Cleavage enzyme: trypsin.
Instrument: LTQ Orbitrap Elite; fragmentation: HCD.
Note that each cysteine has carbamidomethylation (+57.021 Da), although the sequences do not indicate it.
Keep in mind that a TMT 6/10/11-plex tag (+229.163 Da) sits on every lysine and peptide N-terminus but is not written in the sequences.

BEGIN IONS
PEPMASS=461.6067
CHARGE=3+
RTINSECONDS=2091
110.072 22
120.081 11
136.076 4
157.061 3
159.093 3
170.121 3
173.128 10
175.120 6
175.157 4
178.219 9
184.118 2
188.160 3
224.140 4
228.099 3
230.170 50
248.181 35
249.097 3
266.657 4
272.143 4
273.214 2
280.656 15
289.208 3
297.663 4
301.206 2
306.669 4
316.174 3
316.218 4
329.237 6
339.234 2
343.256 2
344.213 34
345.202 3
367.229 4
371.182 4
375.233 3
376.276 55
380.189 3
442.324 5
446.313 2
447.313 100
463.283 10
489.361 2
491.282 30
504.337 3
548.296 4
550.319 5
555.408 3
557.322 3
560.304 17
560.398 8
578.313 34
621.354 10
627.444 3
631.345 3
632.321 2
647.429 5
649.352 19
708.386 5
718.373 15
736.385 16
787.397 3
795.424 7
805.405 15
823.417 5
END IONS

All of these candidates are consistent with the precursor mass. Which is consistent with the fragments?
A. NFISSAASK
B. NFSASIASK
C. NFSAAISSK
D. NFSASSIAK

(D)
b and y ions matched in the spectrum: 3 for A, 7 for B, 5 for C and 10 for D.

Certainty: 99%
Explained peaks: immonium F 120.08, cleaved tag 230.17, a1 316.22, b1 344.21, y1 376.28, y2 447.31, a2 463.28, b2 491.28, a3 550.32, b3-H2O 560.30, y3 560.40, b3 578.31, a4 621.35, b4-H2O 631.35, b4-NH3 632.32, y4 647.43, b4 649.35, a5 708.39, b5-H2O 718.37, b5 736.39, a6 795.42, b6-H2O 805.41, b6 823.42